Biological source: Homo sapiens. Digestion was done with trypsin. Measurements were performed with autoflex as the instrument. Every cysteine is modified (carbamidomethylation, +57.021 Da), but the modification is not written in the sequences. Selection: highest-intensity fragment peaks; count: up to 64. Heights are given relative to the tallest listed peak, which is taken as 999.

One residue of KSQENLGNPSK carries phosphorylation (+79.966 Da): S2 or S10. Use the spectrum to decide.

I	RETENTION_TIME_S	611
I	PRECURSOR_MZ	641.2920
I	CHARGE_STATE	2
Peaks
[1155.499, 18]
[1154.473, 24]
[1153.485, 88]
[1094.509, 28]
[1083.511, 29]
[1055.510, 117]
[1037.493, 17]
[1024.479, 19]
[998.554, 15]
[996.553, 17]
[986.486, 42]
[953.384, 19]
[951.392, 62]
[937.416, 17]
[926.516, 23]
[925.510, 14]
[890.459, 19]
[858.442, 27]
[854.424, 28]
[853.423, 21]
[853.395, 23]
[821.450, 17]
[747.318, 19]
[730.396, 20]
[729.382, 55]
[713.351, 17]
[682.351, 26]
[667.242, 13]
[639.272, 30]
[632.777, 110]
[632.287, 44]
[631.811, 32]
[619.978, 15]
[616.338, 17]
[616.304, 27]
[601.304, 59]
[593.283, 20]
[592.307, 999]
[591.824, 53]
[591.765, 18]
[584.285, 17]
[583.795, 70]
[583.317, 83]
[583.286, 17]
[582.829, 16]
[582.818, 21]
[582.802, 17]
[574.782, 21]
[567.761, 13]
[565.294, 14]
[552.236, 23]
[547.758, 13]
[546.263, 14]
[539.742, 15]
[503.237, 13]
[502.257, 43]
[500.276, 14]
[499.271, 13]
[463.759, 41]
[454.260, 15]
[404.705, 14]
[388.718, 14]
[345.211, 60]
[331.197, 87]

The modification resides on S2; written in full, KS(+79.97)QENLGNPSK. When tested against y3 at 331.197, y7 at 729.382 and b8 at 951.392, the placement at S2 holds and the placement at S10 does not.

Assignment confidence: 99%
Peak labels:
331.197,y3
502.257,y5
592.307,precursor-H3PO4^2+
632.287,precursor-H2O^2+
632.777,precursor-NH3^2+
667.242,b5
682.351,b6-H3PO4
729.382,y7
951.392,b8
986.486,y9
1037.493,b10-H3PO4
1055.510,y10-H3PO4
1153.485,y10